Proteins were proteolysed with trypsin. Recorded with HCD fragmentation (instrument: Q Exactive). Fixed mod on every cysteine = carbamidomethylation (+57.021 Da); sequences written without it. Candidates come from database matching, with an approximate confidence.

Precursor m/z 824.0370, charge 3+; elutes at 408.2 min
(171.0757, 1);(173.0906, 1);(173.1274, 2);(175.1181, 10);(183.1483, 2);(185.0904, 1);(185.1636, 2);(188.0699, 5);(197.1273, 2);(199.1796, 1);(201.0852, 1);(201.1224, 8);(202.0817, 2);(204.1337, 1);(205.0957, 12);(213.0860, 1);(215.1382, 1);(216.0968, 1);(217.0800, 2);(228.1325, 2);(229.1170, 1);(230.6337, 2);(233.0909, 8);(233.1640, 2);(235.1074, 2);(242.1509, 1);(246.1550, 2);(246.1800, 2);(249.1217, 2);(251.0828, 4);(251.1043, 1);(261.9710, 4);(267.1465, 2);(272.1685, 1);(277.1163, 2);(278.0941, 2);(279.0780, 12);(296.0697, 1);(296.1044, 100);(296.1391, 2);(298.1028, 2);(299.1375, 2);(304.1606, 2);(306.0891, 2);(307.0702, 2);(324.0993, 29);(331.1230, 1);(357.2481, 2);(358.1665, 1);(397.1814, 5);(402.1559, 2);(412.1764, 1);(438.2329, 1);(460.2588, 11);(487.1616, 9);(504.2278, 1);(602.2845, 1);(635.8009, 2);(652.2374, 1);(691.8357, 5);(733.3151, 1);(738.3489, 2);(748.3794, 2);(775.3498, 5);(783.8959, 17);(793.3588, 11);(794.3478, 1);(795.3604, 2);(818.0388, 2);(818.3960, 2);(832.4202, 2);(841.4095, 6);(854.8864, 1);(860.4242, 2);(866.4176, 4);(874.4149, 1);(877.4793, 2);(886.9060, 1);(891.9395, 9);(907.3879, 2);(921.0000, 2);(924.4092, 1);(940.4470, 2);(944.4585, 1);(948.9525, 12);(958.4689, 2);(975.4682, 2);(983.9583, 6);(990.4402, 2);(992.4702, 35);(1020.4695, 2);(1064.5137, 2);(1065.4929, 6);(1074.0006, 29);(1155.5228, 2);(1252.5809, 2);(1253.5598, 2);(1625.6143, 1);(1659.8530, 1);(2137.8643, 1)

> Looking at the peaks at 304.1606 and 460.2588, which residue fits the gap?
The spacing of 156.0982 matches arginine (R), whose residue mass is 156.1011.

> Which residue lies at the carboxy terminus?
R, arginine.

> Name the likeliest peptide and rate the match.
CYYSNTDAIIYVVDSMDRER [99%]

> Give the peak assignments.
175.1181 y1; 202.0817 int SN; 216.0968 int NT; 217.0800 int TD; 230.6337 y3 2+; 296.1044 a2; 304.1606 y2; 306.0891 b2-H2O; 324.0993 b2; 331.1230 int NTD; 397.1814 y6 2+; 460.2588 y3; 487.1616 b3; 504.2278 y8 2+; 691.8357 y11 2+; 748.3794 y12 2+; 775.3498 y6-H2O; 783.8959 y13 2+; 793.3588 y6; 841.4095 y14 2+; 891.9395 y15 2+; 940.4470 y16-NH3 2+; 948.9525 y16 2+; 983.9583 y17-NH3 2+; 992.4702 y17 2+; 1065.4929 y18-NH3 2+; 1074.0006 y18 2+; 1155.5228 y19 2+